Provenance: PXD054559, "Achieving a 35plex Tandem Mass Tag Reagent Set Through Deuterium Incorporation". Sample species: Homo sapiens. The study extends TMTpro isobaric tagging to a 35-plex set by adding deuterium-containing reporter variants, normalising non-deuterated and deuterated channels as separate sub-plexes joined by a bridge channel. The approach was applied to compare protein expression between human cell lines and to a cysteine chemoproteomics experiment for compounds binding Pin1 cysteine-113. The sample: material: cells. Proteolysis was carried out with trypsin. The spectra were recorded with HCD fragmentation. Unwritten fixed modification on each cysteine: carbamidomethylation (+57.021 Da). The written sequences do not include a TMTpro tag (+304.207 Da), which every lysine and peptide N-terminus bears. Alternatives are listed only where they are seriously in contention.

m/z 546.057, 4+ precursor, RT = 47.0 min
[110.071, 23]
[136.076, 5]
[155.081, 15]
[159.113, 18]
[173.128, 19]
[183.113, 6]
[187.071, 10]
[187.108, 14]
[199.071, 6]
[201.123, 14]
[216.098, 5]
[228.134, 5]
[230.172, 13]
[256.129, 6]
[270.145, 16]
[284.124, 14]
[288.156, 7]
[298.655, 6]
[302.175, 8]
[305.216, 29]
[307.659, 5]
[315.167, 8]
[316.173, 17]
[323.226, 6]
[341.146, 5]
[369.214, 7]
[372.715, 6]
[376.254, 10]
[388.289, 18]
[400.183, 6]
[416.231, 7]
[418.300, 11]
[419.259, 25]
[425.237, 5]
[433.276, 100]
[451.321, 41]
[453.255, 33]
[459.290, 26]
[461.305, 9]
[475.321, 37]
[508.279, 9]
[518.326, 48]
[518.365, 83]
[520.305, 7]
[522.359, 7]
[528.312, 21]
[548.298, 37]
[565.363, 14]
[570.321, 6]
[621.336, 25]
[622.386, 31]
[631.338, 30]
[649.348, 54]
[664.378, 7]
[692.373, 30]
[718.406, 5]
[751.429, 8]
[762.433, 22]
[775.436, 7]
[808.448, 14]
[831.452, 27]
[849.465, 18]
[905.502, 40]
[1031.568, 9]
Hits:
  NETLSISVQPGEGNK | near certain, 99%
Elemental formula: C81[13C]14H159N21[15N]4O32
Intensity explained: 42%
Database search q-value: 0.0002
Source protein: Structural maintenance of chromosomes protein 6 (SMC6, Q96SB8)
Organism: Homo sapiens
Observed mass: 2180.199 Da
Interpreted peaks: 451.321 (y1); 565.363 (y2); 622.386 (y3); 751.429 (y4); 808.448 (y5); 905.502 (y6); 453.255 (y6^2+); 419.259 (b1); 548.298 (b2); 649.348 (b3); 762.433 (b4); 849.465 (b5); 508.279 (y7-H2O^2+); 631.338 (b3-H2O); 831.452 (b5-H2O); 1031.568 (b7-H2O); 520.305 (a2); 270.145 (int. SIS-H2O); 284.124 (int. PGE); 288.156 (int. SIS); 315.167 (int. SVQ); 341.146 (int. PGEG); 305.216 (cleaved tag)